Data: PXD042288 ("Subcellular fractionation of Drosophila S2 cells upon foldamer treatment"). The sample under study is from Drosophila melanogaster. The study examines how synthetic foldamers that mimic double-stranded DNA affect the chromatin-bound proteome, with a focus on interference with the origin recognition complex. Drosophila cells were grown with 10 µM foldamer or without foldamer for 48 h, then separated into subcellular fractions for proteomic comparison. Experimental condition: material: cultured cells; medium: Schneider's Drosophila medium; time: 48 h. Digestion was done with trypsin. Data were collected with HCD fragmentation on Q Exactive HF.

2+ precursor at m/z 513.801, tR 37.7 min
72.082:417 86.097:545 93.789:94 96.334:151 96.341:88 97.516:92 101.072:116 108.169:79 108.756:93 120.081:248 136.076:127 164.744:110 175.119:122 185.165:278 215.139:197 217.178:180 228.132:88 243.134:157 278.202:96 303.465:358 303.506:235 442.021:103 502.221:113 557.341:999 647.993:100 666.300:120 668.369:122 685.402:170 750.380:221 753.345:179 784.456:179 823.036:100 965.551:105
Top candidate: ELVQPLTAR
Confidence in the match: very high
Other possibilities: none close
Mods: none; Molecular formula: C45H79N13O14; Matched intensity: 45%; Bond coverage: 4 of 8; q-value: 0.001
Ions assigned:
557.341 → y5
86.097 → imm(L/I)
72.082 → imm(V)
215.139 → a2
685.402 → y6
243.134 → b2
175.119 → y1
668.369 → y6-NH3
101.072 → imm(Q)